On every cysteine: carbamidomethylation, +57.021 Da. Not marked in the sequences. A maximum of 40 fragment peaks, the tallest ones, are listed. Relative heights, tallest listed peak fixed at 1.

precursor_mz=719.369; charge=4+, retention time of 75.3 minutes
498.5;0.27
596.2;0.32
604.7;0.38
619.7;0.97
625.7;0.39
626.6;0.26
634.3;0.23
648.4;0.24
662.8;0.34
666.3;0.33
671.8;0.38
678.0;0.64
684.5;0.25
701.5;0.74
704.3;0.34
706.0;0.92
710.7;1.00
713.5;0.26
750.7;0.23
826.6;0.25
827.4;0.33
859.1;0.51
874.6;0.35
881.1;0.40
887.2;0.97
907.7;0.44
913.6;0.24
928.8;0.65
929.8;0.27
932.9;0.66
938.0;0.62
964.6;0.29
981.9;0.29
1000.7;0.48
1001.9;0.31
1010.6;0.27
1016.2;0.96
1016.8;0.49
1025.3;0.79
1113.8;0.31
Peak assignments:
498.5 y4
713.5 y6 +SQ
826.6 y7 +L
913.6 y8 +S
1000.7 y9 +S
648.4 b12^2
706.0 b13^2 +D
859.1 b16^2 +K[Label:13C(6)15N(2)]VA
938.0 b18^2 +SA
981.9 b19^2 +S
1025.3 b20^2 +S
750.7 b22^3 +LS
874.6 b25^3 +QDE
907.7 b26^3 +V
1001.9 y9+i
Candidate: SETIR[Label:13C(6)15N(4)]PELSNASDK[Label:13C(6)15N(2)]VASASSLSQDEVK[Label:13C(6)15N(2)] (firm)
Modifications: a heavy SILAC label on R5, a heavy SILAC label on K14 and a heavy SILAC label on K27
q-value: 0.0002
Source protein: HTH-type transcriptional regulator MgrA (mgrA, P0C1S0)
Location: 102-128
Organism: Staphylococcus aureus
Neutral mass: 2873.447 Da
Stretches of unproven order: S1-S12, K14-A16, S17-A18, D24-E25

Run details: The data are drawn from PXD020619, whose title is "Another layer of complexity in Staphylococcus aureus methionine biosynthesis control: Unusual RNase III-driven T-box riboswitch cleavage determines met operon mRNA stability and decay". Sample organism: Staphylococcus aureus subsp. aureus str. Newman. Enzyme: trypsin. Which fragmentation method? CID. Fragment tolerance: 0.5 m/z.